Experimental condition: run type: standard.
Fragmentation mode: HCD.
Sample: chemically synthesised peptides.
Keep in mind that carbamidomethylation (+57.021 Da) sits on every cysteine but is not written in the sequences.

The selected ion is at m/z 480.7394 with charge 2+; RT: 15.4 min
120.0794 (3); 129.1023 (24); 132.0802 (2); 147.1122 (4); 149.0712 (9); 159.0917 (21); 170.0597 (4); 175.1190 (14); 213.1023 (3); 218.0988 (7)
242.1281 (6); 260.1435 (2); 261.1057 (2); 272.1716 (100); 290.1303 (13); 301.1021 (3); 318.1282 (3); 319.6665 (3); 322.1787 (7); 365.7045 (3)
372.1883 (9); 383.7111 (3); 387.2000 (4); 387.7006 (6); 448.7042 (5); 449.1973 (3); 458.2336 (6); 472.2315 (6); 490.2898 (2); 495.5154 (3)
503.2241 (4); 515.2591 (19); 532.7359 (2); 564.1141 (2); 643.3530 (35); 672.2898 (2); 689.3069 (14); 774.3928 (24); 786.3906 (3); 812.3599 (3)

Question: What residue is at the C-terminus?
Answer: Arginine [R].

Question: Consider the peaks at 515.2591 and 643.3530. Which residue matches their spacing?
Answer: The gap comes to 128.0939. The residue that fits is lysine (K), residue mass 128.0950.

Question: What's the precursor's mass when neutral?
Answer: The value is 959.464 Da, the product of (m/z − 1.00728) and 2.

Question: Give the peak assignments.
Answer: y1+ +R (175.12); y2+ +P (272.17); y3+ +D (387.20); y4+ +Q (515.26); y5+ +K (643.35); y5++ (322.18); y6+ +M (774.39); y6++ (387.70); b2+ +WM (318.13); b5+ +KQD (689.31); a2+ (290.13); prec-NH3++ (472.23); int(MK) (260.14); int(KQD) (372.19); imm. W (159.09)

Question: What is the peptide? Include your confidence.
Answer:
  WMKQDPR: firm

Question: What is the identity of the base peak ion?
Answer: Peak m/z 272.1716 -> y2+: the last 2 residues (PR), charge 1+.